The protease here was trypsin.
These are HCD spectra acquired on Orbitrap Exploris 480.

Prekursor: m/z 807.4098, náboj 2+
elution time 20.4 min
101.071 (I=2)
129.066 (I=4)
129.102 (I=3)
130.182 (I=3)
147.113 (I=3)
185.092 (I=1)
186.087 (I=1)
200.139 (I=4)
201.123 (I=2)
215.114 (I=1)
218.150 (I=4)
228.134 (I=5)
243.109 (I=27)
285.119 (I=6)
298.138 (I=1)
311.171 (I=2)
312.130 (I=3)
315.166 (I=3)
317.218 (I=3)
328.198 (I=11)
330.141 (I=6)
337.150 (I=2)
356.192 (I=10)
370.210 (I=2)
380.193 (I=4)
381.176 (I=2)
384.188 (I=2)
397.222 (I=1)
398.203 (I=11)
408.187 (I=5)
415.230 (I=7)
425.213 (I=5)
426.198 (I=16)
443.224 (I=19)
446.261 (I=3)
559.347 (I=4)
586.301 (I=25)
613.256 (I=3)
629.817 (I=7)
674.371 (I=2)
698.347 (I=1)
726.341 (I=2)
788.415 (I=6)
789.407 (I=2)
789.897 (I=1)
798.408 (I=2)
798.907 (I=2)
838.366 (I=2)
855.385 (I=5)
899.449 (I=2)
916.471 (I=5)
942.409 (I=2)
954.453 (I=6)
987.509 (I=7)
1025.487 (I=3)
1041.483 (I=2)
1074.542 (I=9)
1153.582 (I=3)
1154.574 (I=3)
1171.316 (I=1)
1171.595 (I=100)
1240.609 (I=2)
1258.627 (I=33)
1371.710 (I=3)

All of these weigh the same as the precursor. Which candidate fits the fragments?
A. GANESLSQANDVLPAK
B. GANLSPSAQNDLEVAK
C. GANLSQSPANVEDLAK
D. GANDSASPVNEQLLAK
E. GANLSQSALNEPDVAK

Which one? B, GANLSPSAQNDLEVAK.

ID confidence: 99%
Peak annotations: a2 at 101.071, b2 at 129.066, y1-H2O at 129.102, y1 at 147.113, int SP at 185.092, int AN at 186.087, y2-H2O at 200.139, y2-NH3 at 201.123, a3 at 215.114, y2 at 218.150, int NL at 228.134, b3 at 243.109, int NLS at 315.166, y3 at 317.218, a4 at 328.198, b4 at 356.192, int PSAQ at 384.188, a5 at 415.230, b5-H2O at 425.213, b5-NH3 at 426.198, b5 at 443.224, y4 at 446.261, y5 at 559.347, y11++ at 586.301, int PSAQND at 613.256, y12++ at 629.817, y6 at 674.371, b8 at 698.347, y7 at 788.415, prec-H2O++ at 798.408, prec-H2O++ iso1 at 798.907, y8-NH3 at 899.449, y8 at 916.471, y9 at 987.509, y10 at 1074.542, y11-H2O at 1153.582, y11-NH3 at 1154.574, y11 at 1171.595, y12-H2O at 1240.609, y12 at 1258.627, y13 at 1371.710